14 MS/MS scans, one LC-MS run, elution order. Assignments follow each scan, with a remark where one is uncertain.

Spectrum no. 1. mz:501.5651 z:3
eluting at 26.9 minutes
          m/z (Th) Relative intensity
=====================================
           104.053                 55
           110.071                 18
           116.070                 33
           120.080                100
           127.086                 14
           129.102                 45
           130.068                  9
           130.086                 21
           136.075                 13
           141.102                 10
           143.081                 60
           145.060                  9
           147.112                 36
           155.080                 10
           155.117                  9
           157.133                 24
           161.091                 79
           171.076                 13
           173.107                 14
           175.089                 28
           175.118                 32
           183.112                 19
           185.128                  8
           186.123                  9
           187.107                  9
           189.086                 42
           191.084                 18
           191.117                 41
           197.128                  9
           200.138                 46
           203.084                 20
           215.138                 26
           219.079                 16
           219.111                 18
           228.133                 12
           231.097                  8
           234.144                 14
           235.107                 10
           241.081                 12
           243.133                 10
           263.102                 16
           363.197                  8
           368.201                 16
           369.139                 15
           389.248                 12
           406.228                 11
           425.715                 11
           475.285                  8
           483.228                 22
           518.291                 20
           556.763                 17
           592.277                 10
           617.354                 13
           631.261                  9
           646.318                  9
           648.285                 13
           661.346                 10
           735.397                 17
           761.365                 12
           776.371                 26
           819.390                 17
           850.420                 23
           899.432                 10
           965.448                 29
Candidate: TSMAFDDGSK[Carbamidomethyl]ATSK (confidence 0.70)
Fragment ions: 147.112 y1, 234.144 y2, 406.228 y4, 735.397 y7, 368.201 y7^2+, 850.420 y8, 425.715 y8^2+, 965.448 y9, 483.228 y9^2+, 556.763 y10^2+, 592.277 y11^2+, 189.086 b2, 129.102 y1-18, 130.086 y1-17, 661.346 y6-17, 171.076 b2-18, 161.091 a2, 104.053 imm(M), 120.080 imm(F)

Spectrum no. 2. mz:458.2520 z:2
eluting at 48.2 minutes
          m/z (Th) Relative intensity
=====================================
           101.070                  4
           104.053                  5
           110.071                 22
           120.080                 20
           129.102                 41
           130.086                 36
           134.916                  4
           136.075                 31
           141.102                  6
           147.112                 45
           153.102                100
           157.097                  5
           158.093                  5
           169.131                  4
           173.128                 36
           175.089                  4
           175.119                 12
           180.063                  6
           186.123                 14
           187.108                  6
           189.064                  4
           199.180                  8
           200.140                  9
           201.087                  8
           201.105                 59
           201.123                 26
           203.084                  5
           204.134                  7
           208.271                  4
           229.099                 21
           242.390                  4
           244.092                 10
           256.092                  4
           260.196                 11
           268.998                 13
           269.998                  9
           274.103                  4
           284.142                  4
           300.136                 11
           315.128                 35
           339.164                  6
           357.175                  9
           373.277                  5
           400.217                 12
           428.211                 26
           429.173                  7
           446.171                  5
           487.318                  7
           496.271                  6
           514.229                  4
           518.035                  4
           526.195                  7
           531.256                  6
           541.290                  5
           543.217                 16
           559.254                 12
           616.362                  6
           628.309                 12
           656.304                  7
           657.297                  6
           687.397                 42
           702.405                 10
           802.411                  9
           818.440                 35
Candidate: PMAENLIK (confidence 0.99)
Fragment ions: 147.112 y1, 260.196 y2, 373.277 y3, 487.318 y4, 616.362 y5, 687.397 y6, 818.440 y7, 229.099 b2, 300.136 b3, 429.173 b4, 543.217 b5, 656.304 b6, 129.102 y1-18, 130.086 y1-17, 526.195 b5-17, 201.105 a2, 628.309 a6, 315.128 internal AEN, 339.164 internal ENL-18, 357.175 internal ENL, 428.211 internal AENL, 446.171 internal MAEN, 104.053 imm(M)

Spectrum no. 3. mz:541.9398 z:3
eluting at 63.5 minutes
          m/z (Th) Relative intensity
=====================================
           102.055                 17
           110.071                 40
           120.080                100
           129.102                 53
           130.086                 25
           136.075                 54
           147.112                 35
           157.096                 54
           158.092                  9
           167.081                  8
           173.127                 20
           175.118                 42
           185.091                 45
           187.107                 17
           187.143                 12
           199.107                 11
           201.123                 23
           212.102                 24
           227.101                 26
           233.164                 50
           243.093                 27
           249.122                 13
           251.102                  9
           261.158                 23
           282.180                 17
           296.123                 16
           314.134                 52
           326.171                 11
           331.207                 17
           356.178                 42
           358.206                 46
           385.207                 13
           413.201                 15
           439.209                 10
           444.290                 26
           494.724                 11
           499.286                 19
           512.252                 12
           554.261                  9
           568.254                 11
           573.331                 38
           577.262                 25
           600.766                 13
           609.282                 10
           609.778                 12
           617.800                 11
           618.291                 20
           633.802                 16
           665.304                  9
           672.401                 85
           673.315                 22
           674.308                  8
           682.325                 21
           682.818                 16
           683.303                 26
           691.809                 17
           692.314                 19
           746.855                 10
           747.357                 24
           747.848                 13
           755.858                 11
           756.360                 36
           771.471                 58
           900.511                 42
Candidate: IFEANKPLLSDPNK, carrying a calcium ion in place of two protons (+37.947 Da) at an undetermined site (confidence 0.40)
Fragment ions: 147.112 y1, 358.206 y3, 617.800 y11^2+, 755.858 y13^2+, 261.158 b2, 633.802 b11^2+, 682.325 b12^2+, 129.102 y1-18, 130.086 y1-17, 609.282 y11-17^2+, 746.855 y13-18^2+, 673.315 b12-18^2+, 233.164 a2, 102.055 imm(E), 120.080 imm(F), 609.778 y11-17^2+ isotope

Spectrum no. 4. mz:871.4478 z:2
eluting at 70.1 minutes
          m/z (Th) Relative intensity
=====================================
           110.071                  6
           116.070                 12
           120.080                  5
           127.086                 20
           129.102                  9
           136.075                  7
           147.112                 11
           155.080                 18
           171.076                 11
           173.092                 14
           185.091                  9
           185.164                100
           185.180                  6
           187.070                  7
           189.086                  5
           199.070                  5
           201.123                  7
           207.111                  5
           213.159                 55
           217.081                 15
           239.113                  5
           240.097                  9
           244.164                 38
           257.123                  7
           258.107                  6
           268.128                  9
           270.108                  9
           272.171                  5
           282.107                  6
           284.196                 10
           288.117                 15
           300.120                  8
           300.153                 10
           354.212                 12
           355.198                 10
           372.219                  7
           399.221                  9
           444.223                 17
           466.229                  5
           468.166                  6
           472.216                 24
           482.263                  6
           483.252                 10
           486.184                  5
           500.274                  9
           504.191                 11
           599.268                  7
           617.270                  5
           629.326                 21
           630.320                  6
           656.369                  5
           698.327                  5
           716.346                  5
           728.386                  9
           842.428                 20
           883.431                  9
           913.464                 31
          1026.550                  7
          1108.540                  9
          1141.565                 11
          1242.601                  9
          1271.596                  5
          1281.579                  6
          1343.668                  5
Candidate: unidentified

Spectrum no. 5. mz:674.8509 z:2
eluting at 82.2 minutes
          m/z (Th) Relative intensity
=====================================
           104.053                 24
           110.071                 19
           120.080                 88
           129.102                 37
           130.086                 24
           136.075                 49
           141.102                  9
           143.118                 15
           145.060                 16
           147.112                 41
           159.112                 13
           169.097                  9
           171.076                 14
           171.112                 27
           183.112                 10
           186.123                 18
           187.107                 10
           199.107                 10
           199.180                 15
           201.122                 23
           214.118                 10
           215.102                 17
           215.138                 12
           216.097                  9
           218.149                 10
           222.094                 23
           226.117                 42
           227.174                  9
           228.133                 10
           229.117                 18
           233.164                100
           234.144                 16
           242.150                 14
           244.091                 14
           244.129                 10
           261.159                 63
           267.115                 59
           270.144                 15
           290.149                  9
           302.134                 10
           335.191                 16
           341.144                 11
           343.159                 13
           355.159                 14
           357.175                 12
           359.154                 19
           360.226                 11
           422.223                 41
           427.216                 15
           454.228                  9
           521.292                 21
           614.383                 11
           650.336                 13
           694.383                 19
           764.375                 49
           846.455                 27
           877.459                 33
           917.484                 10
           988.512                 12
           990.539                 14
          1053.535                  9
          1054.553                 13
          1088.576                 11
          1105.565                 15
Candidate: GSVDLLNEVSTSK (confidence 0.99)
Fragment ions: 147.112 y1, 234.144 y2, 335.191 y3, 422.223 y4, 521.292 y5, 650.336 y6, 764.375 y7, 877.459 y8, 990.539 y9, 1105.565 y10, 145.060 b2, 244.129 b3, 359.154 b4, 129.102 y1-18, 130.086 y1-17, 226.117 b3-18, 341.144 b4-18, 454.228 b5-18, 302.134 internal SVD, 343.159 internal NEV, 357.175 internal LNE

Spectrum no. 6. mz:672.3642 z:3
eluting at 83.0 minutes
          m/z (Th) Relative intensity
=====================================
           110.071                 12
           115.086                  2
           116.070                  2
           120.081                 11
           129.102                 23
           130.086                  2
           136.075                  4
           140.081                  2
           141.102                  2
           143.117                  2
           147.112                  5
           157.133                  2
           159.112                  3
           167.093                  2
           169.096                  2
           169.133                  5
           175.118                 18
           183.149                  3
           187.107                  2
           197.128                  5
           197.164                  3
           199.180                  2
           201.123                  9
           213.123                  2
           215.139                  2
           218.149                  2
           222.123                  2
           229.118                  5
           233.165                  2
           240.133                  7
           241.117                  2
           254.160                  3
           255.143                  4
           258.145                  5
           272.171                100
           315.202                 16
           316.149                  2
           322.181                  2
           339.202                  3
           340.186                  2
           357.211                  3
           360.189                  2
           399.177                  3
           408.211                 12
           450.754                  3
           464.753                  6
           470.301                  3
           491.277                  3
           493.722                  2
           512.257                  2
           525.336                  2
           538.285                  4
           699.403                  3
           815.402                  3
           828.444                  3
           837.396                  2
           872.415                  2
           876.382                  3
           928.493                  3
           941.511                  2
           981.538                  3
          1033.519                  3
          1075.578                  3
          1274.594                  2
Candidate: KEVIIGFGHPVYTVSDPR as its M+1 isotope (confidence 0.90)
Fragment ions: 175.118 y1, 272.171 y2, 837.396 y7, 1033.519 y9, 258.145 b2, 357.211 b3, 470.301 b4, 981.538 b9, 491.277 b9^2+, 254.160 y2-18, 255.143 y2-17, 240.133 b2-18, 241.117 b2-17, 339.202 b3-18, 340.186 b3-17, 159.112 internal VS-28, 169.096 internal VS-18, 169.133 internal PV-28, 187.107 internal VS, 197.128 internal PV, 201.123 internal TV, 229.118 internal EV, 360.189 internal PVY, 399.177 internal GFGH, 110.071 imm(H), 120.081 imm(F), 136.075 imm(Y)

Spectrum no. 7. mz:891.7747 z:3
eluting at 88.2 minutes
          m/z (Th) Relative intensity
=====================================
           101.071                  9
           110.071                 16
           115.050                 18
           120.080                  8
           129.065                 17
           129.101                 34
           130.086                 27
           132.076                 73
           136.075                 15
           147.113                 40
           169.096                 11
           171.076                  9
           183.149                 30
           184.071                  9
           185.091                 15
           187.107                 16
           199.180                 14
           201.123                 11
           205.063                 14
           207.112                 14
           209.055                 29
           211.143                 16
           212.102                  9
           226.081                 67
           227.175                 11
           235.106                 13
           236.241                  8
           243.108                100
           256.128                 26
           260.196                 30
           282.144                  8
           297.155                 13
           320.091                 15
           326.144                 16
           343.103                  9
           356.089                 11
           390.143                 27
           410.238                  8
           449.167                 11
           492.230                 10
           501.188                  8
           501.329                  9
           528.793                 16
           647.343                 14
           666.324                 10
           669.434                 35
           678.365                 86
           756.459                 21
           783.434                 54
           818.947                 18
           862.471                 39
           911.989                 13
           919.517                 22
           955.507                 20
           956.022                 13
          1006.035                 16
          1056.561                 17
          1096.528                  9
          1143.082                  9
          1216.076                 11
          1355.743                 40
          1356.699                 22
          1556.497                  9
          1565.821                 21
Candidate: NQMGDN[Deamidated]TSVSAPLPTTHYSPAQIIK as its M+2 isotope (confidence 0.60); alternatively NQMGDNTSVSAPLPTTHYSPAQIIK as its M+3 isotope (confidence 0.30)
Deamidation and a 13C precursor both add about 1 Da.
Fragment ions under the best match: 147.113 y1, 260.196 y2, 669.434 y6, 756.459 y7, 919.517 y8, 528.793 y9^2+, 1355.743 y12, 678.365 y12^2+, 783.434 y14^2+, 818.947 y15^2+, 862.471 y16^2+, 911.989 y17^2+, 955.507 y18^2+, 1006.035 y19^2+, 243.108 b2, 129.101 y1-18, 130.086 y1-17, 226.081 b2-17, 169.096 internal AP, 183.149 internal PL-28, 185.091 internal SP, 187.107 internal SV, 199.180 internal II-28, 211.143 internal PL, 227.175 internal II, 256.128 internal SAP, 297.155 internal PAQ, 410.238 internal PAQI, 101.071 imm(Q), 110.071 imm(H), 136.075 imm(Y)

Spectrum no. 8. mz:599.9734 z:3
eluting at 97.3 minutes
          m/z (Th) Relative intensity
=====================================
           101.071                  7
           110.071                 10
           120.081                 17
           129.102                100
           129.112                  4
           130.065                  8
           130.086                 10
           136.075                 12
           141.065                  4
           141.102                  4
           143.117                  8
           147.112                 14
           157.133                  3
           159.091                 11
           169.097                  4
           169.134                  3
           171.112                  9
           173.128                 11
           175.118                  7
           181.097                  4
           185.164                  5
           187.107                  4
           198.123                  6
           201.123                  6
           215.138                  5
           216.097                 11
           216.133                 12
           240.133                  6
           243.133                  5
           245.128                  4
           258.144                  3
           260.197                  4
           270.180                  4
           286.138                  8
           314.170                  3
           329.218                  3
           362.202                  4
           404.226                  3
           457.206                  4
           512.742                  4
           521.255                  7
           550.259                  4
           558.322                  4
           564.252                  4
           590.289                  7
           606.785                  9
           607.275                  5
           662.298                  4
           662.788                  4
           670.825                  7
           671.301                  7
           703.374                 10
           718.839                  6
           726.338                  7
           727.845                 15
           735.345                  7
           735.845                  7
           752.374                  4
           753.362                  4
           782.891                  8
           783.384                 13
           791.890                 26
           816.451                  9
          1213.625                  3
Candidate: SKLEALDNAFLPVSQK with a calcium ion in place of two protons (+37.947 Da); the site is not settled (confidence 0.40)
Fragment ions: 147.112 y1, 362.202 y3, 558.322 y5, 670.825 y12^2+, 735.345 y13^2+, 791.890 y14^2+, 216.133 b2, 329.218 b3, 564.252 b10^2+, 129.102 y1-18, 130.086 y1-17, 258.144 y2-17, 726.338 y13-18^2+, 782.891 y14-18^2+, 198.123 b2-18, 753.362 b14-18^2+, 314.170 internal LEA, 101.071 imm(Q), 120.081 imm(F), 735.845 y13^2+ isotope

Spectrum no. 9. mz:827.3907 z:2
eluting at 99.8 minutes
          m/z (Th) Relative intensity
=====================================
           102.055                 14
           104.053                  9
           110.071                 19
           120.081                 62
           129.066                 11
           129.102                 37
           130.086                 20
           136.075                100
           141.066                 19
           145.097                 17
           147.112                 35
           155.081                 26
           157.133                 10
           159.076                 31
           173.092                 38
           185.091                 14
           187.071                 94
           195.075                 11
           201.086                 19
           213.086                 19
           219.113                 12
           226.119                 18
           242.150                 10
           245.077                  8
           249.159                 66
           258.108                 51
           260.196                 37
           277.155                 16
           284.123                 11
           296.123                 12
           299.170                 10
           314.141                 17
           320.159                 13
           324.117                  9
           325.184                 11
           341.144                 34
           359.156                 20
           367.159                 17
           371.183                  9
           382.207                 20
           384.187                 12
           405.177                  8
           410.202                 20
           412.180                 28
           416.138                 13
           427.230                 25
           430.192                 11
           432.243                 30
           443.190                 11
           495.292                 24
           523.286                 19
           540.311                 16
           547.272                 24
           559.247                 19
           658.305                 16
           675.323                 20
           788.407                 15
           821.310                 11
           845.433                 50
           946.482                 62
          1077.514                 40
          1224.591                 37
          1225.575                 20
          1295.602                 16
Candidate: GEATAFMTGIQN[Deamidated]GDLK (confidence 0.99)
Fragment ions: 147.112 y1, 260.196 y2, 432.243 y4, 547.272 y5, 675.323 y6, 788.407 y7, 845.433 y8, 946.482 y9, 1077.514 y10, 1224.591 y11, 187.071 b2, 258.108 b3, 359.156 b4, 430.192 b5, 129.102 y1-18, 130.086 y1-17, 658.305 y6-17, 341.144 b4-18, 412.180 b5-18, 559.247 b6-18, 159.076 a2, 145.097 internal AT-28, 155.081 internal AT-18, 173.092 internal AT, 201.086 internal EA, 219.113 internal AF, 242.150 internal IQ, 299.170 internal GIQ, 320.159 internal TAF, 416.138 internal QN[Deamidated]GD, 102.055 imm(E), 104.053 imm(M), 120.081 imm(F)

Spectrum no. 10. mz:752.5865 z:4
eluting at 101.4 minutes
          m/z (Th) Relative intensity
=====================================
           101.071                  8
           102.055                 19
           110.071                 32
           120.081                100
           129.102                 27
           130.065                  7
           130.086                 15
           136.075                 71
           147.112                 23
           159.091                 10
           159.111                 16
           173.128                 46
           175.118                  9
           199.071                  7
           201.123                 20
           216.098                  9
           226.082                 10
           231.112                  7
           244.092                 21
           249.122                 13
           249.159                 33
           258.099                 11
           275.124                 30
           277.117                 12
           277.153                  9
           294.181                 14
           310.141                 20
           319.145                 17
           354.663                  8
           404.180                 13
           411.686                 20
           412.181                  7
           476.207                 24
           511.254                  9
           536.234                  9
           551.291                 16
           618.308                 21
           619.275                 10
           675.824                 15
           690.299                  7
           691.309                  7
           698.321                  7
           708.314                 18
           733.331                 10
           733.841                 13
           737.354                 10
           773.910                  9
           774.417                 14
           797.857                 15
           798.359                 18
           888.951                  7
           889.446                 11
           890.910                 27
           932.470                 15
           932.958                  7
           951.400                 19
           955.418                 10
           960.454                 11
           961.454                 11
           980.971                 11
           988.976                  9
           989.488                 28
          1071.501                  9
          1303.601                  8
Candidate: HHFNTANEFESVEN[Deamidated]DLRNDWEQFK (confidence 0.95)
Fragment ions: 147.112 y1, 294.181 y2, 551.291 y4, 737.354 y5, 618.308 y9^2+, 675.824 y10^2+, 733.331 y11^2+, 797.857 y12^2+, 890.910 y14^2+, 955.418 y15^2+, 275.124 b2, 536.234 b4, 319.145 b5^2+, 708.314 b6, 354.663 b6^2+, 411.686 b7^2+, 951.400 b8, 476.207 b8^2+, 129.102 y1-18, 130.086 y1-17, 277.153 y2-17, 404.180 b3-18, 619.275 b5-18, 310.141 b5-18^2+, 690.299 b6-18, 216.098 internal NT, 226.082 internal NE-18, 244.092 internal NE, 249.122 internal EF-28, 277.117 internal EF, 101.071 imm(Q), 102.055 imm(E), 110.071 imm(H), 120.081 imm(F), 159.091 imm(W), 798.359 y12^2+ isotope

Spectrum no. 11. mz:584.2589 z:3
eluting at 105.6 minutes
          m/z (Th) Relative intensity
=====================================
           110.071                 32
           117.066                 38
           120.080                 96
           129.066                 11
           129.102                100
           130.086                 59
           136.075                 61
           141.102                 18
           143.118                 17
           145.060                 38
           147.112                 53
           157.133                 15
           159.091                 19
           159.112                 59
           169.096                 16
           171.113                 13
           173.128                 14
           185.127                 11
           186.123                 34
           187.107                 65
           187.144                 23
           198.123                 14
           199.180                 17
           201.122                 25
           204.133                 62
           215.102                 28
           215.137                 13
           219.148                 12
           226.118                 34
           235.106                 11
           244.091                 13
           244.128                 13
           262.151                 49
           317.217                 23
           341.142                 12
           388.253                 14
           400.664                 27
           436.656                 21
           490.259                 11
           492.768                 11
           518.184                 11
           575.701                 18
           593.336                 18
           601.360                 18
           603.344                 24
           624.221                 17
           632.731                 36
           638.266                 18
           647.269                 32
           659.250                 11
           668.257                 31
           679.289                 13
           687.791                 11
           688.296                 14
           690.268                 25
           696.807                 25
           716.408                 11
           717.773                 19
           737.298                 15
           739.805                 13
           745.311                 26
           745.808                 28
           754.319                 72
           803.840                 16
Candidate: GSVDVFNDYDNVALGK, carrying a calcium ion in place of two protons (+37.947 Da) at an undetermined site (confidence 0.90)
Fragment ions: 147.112 y1, 204.133 y2, 317.217 y3, 159.112 y3^2+, 388.253 y4, 601.360 y6, 647.269 y11^2+, 696.807 y12^2+, 754.319 y13^2+, 145.060 b2, 244.128 b3, 129.102 y1-18, 130.086 y1-17, 186.123 y2-18, 187.107 y2-17, 638.266 y11-18^2+, 688.296 y12-17^2+, 745.311 y13-18^2+, 745.808 y13-17^2+, 226.118 b3-18, 341.142 b4-18, 117.066 a2, 143.118 internal VA-28, 157.133 internal AL-28, 171.113 internal VA, 185.127 internal AL, 215.102 internal VD, 120.080 imm(F), 136.075 imm(Y)

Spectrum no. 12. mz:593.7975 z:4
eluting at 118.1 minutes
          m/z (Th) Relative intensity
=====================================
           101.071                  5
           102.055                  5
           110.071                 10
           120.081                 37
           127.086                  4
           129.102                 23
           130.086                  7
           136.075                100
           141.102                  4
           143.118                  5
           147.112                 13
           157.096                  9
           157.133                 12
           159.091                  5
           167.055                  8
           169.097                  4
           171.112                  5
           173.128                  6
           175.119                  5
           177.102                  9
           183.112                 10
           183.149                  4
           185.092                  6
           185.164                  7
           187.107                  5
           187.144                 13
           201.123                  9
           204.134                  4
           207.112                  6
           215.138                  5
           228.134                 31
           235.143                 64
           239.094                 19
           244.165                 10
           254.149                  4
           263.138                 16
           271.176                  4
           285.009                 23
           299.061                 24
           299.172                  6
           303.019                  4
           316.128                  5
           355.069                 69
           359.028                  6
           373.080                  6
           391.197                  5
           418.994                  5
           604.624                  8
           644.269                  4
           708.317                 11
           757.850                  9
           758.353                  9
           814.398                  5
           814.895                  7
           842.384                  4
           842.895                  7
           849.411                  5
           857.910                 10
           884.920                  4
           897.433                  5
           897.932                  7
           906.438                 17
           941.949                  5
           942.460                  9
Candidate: YVAGVAPSLVSSVTAISSPEQGSK with a potassium ion in place of a proton (+37.956 Da); the site is not settled (confidence 0.40)
Fragment ions: 147.112 y1, 708.317 y14^2+, 757.850 y15^2+, 814.398 y16^2+, 857.910 y17^2+, 906.438 y18^2+, 941.949 y19^2+, 263.138 b2, 391.197 b4, 129.102 y1-18, 130.086 y1-17, 849.411 y17-17^2+, 897.433 y18-18^2+, 897.932 y18-17^2+, 235.143 a2, 228.134 internal VAG, 299.172 internal AGVA, 101.071 imm(Q), 136.075 imm(Y), 758.353 y15^2+ isotope, 814.895 y16^2+ isotope

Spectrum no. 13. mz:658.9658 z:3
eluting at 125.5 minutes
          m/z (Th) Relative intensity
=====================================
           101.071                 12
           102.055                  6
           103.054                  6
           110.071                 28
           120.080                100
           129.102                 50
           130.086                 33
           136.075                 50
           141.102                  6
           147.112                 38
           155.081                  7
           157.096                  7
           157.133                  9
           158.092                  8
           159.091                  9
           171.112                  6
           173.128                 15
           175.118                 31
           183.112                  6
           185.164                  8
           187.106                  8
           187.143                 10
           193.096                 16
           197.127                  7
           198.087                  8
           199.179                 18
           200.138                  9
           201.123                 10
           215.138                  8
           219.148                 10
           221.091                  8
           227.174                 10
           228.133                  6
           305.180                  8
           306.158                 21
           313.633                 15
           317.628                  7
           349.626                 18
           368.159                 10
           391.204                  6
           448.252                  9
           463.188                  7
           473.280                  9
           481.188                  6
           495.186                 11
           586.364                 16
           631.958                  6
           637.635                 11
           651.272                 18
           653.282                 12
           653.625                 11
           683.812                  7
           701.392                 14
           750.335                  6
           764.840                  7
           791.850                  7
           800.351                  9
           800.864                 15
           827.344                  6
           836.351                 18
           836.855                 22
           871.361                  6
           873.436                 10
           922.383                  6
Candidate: M[Oxidation]NLGLDYQLGDDINALR plus a calcium ion in place of two protons (+37.947 Da), site not determined (confidence 0.40)
Fragment ions: 175.118 y1, 473.280 y4, 586.364 y5, 701.392 y6, 873.436 y8, 800.864 y14^2+, 158.092 y1-17, 791.850 y14-18^2+, 198.087 b2-64, 637.635 p-64^3+, 653.282 p-17^3+, 101.071 imm(Q), 136.075 imm(Y)

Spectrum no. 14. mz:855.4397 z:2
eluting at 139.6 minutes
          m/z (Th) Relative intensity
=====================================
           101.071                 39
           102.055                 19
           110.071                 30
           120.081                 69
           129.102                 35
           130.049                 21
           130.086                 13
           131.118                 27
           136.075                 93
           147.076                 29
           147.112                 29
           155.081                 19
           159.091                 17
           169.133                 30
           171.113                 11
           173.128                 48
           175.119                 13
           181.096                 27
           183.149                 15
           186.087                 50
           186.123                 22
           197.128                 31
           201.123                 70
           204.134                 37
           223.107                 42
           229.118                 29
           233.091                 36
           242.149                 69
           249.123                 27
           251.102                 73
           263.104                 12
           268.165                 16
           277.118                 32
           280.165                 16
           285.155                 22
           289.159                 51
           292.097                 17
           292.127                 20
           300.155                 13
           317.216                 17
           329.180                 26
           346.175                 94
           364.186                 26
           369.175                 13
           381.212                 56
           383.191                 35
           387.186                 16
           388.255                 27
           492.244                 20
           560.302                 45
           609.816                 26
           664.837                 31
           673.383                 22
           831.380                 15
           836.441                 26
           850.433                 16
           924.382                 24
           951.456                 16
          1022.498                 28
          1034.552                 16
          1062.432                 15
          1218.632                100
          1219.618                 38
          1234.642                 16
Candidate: YSLQPVADYLGDALGK (confidence 0.99)
Fragment ions: 147.112 y1, 204.134 y2, 317.216 y3, 388.255 y4, 560.302 y6, 673.383 y7, 836.441 y8, 1218.632 y12, 609.816 y12^2+, 251.102 b2, 364.186 b3, 492.244 b4, 129.102 y1-18, 130.086 y1-17, 186.123 y2-18, 664.837 y13-18^2+, 233.091 b2-18, 346.175 b3-18, 223.107 a2, 242.149 internal ALG, 268.165 internal PVA, 300.155 internal DAL, 329.180 internal SLQ, 383.191 internal PVAD, 101.071 imm(Q), 136.075 imm(Y)

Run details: Peptides were generated by digestion with trypsin. For these measurements the instrument was Q Exactive and fragmentation was done by HCD.